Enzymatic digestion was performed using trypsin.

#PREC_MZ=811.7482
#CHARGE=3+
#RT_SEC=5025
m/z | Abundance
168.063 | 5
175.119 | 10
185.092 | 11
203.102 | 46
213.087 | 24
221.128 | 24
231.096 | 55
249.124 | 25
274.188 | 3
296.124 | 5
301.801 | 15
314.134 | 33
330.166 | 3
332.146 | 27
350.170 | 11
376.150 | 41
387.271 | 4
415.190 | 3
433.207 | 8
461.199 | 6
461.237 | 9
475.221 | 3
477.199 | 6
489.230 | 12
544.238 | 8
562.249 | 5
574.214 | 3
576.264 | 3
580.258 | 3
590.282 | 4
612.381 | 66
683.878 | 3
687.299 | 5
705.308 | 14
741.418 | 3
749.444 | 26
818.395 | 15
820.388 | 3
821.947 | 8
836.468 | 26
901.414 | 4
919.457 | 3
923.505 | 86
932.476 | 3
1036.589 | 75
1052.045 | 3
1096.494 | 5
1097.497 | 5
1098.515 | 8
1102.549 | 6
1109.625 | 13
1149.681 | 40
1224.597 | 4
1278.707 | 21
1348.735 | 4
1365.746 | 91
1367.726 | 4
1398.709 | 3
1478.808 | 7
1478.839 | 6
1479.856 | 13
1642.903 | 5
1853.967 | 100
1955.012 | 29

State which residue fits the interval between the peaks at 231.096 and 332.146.
Spacing 101.050 -> threonine (T), residue mass 101.048.

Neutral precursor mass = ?
2432.223 Da, i.e. (m/z − 1.00728) × 3.

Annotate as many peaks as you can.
{"y1+": 175.119, "a2+": 203.102, "b2-H2O+": 213.087, "TF-CO internal": 221.128, "b2+": 231.096, "TF internal": 249.124, "y2+": 274.188, "b3-H2O+": 314.134, "ISE internal": 330.166, "b3+": 332.146, "TFT internal": 350.170, "PDY internal": 376.150, "y3+": 387.271, "b4-H2O+": 461.199, "TPDY internal": 477.199, "PDYI internal": 489.230, "b5-H2O+": 562.249, "PDYIS internal": 576.264, "b5+": 580.258, "y5+": 612.381, "PDYISE internal": 705.308, "y6+": 749.444, "y7+": 836.468, "y8+": 923.505, "y9+": 1036.589, "y10+": 1149.681, "y11+": 1278.707, "y12-NH3+": 1348.735, "y12+": 1365.746, "y13+": 1478.839, "y16+": 1853.967, "y17+": 1955.012}

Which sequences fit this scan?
{"TETFTPDYISEIISSHPQLVR": 0.99}